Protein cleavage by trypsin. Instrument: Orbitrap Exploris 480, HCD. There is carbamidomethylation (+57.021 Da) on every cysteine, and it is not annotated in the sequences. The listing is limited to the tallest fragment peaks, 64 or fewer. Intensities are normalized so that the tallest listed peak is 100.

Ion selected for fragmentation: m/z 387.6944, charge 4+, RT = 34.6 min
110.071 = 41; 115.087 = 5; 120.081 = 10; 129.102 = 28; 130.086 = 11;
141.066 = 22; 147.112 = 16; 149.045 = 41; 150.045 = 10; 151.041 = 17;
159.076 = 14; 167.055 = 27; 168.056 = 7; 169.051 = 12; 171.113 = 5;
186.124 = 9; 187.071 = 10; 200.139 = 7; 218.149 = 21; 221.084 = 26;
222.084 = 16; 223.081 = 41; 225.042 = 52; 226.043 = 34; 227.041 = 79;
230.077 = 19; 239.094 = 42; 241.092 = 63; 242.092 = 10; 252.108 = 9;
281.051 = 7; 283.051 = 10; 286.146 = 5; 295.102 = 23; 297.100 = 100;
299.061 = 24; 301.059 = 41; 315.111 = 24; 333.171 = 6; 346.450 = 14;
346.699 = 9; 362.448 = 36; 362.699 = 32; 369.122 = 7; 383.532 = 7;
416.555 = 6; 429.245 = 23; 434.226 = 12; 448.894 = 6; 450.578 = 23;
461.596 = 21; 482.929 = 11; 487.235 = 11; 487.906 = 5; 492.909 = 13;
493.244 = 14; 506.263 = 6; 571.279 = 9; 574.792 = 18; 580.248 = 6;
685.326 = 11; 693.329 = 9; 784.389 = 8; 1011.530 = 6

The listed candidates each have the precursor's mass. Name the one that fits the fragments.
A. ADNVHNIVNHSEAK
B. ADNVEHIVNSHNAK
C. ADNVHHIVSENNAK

Best fit: A

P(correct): 0.99
Fragment matches: 110.071 = immonium H; 129.102 = y1-H2O; 218.149 = y2; 574.792 = y10++; 147.112 = y1; 159.076 = a2; 493.244 = y13+++ M+1; 492.909 = y13+++; 434.226 = y4; 685.326 = y6; 130.086 = y1-NH3; 187.071 = b2; 571.279 = y5; 784.389 = y7; 383.532 = y10+++; 200.139 = y2-H2O; 1011.530 = y9; 416.555 = y11+++; 506.263 = y9++; 286.146 = y5++